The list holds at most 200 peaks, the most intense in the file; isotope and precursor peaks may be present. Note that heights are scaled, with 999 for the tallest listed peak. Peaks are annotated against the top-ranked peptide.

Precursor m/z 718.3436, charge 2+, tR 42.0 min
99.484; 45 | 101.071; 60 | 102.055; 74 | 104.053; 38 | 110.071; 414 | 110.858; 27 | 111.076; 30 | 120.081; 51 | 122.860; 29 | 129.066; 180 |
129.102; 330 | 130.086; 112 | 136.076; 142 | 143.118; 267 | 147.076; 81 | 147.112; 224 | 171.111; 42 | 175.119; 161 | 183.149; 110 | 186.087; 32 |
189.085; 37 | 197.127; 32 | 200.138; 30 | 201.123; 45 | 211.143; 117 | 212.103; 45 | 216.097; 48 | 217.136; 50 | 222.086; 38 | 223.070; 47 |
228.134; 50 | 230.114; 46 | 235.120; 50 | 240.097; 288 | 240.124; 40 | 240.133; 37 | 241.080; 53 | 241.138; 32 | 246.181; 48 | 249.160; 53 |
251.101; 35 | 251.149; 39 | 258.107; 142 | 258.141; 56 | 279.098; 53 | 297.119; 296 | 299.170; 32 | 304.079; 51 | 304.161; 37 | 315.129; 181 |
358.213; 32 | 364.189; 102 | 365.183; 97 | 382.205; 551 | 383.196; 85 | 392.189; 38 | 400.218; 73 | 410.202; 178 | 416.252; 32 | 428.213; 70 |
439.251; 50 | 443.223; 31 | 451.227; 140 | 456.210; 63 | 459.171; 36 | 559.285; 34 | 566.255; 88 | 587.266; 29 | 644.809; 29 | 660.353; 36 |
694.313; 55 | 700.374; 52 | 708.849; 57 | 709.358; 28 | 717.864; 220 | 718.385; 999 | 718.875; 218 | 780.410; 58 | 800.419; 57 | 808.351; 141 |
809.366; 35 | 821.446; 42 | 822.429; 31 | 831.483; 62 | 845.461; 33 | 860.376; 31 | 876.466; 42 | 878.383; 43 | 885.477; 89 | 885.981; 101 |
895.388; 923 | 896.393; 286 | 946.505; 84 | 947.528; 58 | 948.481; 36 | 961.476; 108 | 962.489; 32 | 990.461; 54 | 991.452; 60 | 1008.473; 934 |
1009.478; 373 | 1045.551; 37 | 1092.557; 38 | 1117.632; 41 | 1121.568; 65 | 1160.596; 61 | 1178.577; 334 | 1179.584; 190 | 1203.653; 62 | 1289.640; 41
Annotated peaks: 175.119 (y1), 304.161 (y2), 451.227 (y3), 566.255 (y4), 694.313 (y5), 808.351 (y6), 895.388 (y7), 1008.473 (y8), 1178.577 (y10), 258.107 (b2), 315.129 (b3), 428.213 (b4), 990.461 (y8-H2O), 991.452 (y8-NH3), 240.097 (b2-H2O), 241.080 (b2-NH3), 297.119 (b3-H2O), 410.202 (b4-H2O), 102.055 (a1), 230.114 (a2), 400.218 (a4), 143.118 (internal GI-CO), 171.111 (internal GI), 186.087 (internal QG), 201.123 (internal IS), 299.170 (internal QGI), 443.223 (internal ISNQ), 101.071 (imm. Q), 120.081 (imm. F), 896.393 (y7 iso1), 1009.478 (y8 iso1), 1179.584 (y10 iso1)
ID: EQGIISNQDFER - 0.99
Mass error: -0.9 ppm; Share of listed intensity explained: 46%; Cleavages seen: 10 of 11; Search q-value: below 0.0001; Precursor neutral mass: 1434.673 Da; Stretches of unproven order: E1-Q2

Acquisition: Sampled organism(s): Maribacter sp. MAR_2009_72. Sample details: strain: MAR_2009_72 (DSM 29384); material: cells; medium: HaHa_100V with 0.3 g/L casamino acids; treatment: galactose; dose: 2 g/L; time: harvest at OD600 0.25. Peptides were generated by digestion with trypsin. Recorded with HCD fragmentation (instrument: Q Exactive HF).